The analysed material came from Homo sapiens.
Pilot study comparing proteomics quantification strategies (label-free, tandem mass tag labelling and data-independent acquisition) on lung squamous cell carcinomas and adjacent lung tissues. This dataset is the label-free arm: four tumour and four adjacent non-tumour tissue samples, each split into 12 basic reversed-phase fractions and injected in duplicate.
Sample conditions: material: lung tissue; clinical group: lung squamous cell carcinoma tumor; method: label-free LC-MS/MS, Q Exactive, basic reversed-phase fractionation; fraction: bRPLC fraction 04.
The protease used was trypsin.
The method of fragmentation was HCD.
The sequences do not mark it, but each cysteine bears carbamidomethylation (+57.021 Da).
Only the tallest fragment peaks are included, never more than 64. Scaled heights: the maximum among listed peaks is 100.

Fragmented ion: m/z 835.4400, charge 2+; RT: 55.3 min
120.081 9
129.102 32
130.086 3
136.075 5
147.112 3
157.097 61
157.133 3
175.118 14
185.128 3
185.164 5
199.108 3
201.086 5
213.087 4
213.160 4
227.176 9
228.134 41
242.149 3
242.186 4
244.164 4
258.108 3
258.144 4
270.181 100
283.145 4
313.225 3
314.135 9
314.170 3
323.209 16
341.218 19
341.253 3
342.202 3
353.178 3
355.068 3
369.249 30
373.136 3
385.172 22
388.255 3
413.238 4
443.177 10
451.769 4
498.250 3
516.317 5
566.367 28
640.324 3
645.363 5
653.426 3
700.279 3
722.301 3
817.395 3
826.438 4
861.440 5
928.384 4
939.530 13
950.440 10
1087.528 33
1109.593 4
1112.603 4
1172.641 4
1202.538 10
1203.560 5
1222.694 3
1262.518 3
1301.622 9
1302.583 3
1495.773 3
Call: [Carbamyl]-LLVVDPETDEQLQK
Est. probability: 0.99
Alternative assignments: n/a
Modifications: carbamylation on the N-terminus
Intensity explained: 54%
Bonds covered: 9 of 13
Source protein: Na(+)/H(+) exchange regulatory cofactor NHE-RF1 (NHERF1, O14745)
Residues: 88-101
Measured neutral mass: 1668.865 Da
Peak identities: 147.112 = y1+, 388.255 = y3+, 516.317 = y4+, 645.363 = y5+, 861.440 = y7+, 1087.528 = y9+, 1301.622 = y11+, 157.097 = b1+, 270.181 = b2+, 369.249 = b3+, 130.086 = y1-NH3+, 258.144 = y2-NH3+, 1495.773 = y13-H2O+, 129.102 = a1+, 242.186 = a2+, 341.253 = a3+, 826.438 = precursor-H2O++, 185.164 = internal LV-CO, 213.087 = internal DP, 213.160 = internal LV, 242.149 = internal QL, 258.108 = internal EQ, 314.170 = internal VVD, 373.136 = internal DEQ, 443.177 = internal DPET, 700.279 = internal PETDEQ